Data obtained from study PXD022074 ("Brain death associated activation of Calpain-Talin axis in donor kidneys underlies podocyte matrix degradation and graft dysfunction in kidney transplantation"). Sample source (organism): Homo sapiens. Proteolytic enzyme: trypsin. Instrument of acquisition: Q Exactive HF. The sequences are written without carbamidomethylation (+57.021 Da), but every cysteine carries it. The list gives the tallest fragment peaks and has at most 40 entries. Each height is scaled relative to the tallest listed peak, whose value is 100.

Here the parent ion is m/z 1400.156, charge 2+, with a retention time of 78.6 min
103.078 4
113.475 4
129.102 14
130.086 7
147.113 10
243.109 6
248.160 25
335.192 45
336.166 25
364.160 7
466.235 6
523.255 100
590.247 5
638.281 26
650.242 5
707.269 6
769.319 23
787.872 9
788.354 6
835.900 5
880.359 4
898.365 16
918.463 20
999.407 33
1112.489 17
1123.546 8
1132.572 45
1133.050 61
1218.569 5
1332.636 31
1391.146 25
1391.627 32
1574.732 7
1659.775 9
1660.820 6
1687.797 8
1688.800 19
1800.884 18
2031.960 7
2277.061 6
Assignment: none found